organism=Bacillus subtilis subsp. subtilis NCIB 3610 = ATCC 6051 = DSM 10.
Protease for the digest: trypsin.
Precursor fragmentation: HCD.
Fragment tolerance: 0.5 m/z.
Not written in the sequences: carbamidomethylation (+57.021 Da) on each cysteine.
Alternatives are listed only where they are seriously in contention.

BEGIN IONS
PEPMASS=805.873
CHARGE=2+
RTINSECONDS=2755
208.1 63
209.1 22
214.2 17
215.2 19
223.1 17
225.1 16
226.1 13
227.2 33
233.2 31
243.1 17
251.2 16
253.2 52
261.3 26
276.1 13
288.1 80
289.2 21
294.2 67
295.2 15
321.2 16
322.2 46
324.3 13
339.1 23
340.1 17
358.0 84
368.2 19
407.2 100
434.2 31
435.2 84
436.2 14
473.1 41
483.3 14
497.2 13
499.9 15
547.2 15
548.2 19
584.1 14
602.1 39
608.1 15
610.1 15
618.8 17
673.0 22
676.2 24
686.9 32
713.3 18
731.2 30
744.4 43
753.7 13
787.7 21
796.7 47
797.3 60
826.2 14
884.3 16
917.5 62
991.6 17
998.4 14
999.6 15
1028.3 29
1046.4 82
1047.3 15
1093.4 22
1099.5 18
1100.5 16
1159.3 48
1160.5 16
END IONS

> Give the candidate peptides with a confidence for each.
{"QPILIEWEEDHDS": "99%"}

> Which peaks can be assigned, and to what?
208.1,b2-H2O
321.2,b3-H2O
322.2,b3-NH3
339.1,b3
358.0,y3
434.2,b4-H2O
435.2,b4-NH3
436.2,b4-NH3 iso1
473.1,y4
548.2,b5-NH3
602.1,y5
731.2,y6
797.3,precursor-H2O++
1028.3,y8-H2O
1046.4,y8
1047.3,y8 iso1
1159.3,y9
1160.5,y9 iso1

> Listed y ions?
y3, y4, y5, y6, y8 and y9.

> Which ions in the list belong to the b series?
b3.